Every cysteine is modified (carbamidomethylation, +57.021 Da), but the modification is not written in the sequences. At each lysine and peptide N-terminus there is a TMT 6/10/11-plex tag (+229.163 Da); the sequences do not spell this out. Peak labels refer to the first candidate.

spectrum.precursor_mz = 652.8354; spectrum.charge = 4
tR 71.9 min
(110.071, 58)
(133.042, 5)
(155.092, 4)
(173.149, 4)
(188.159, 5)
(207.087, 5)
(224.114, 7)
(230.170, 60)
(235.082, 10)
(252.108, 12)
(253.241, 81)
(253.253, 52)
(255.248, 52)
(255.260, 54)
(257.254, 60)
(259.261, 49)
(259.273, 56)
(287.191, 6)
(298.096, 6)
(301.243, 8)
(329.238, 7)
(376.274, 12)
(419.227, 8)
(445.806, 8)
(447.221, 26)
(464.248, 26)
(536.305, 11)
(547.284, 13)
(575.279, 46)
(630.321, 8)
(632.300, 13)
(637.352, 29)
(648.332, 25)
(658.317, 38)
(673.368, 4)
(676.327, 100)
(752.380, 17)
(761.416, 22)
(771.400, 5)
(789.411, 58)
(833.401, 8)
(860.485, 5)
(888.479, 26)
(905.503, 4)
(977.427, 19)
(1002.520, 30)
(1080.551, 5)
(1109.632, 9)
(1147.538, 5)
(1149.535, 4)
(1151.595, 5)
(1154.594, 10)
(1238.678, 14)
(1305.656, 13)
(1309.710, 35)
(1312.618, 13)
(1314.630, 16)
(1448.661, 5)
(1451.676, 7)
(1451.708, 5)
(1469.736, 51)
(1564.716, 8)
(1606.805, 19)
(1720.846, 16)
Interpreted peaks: y1 +K (376.274) | y2 +C (536.305) | y3 +T (637.352) | y4 +D (752.380) | y5 +K (1109.632) | y6 +E (1238.678) | y7 +A (1309.710) | y8 +C (1469.736) | y9 +H (1606.805) | y10 +N (1720.846) | b1 +G (287.191) | b2 +C (447.221) | b3 +Q (575.279) | b4 +T (676.327) | b5 +L (789.411) | b6 +V (888.479) | b7 +N (1002.520) | b4-H2O (658.317) | b5-H2O (771.400) | a2 (419.227) | a3 (547.284) | a5 (761.416) | a6 (860.485) | prec-H2O^4+ (648.332) | internal NH-CO (224.114) | internal NH (252.108) | internal HC (298.096) | internal AEKD (673.368) | imm H (110.071) | imm C(cam) (133.042) | tag ion (230.170)
Putative peptide: GCQTLVNHCAEKDTCK
Match probability: 0.99
Modifications: only the fixed ones | Elemental formula: C99[13C]12H185N28[15N]3O34S3 | Monoisotopic mass: 2607.3176 Da | Explained intensity: 55% | Backbone bonds with an ion: 15 of 15 | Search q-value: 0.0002 | Source protein: Uncharacterized protein (MGAL_10B058600, A0A8B6F3H4) | Protein positions: 209-224 | Measured neutral mass: 2607.312 Da

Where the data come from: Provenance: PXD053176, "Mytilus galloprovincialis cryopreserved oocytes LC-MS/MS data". This one is from Mytilus galloprovincialis. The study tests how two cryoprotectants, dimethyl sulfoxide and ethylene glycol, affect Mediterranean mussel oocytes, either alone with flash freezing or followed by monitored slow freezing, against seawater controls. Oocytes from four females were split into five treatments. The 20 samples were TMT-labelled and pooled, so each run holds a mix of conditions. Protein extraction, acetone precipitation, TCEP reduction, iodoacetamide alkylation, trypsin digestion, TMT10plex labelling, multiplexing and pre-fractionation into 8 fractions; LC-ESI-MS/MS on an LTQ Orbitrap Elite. Recorded for this sample: material: oocytes; multiplexed conditions: seawater control, DMSO 1.5 M, ethylene glycol 1.5 M, each cryoprotectant with flash freezing or monitored slow freezing; fraction: 5. Proteins were cut into peptides with trypsin. Spectra were acquired on LTQ Orbitrap Elite.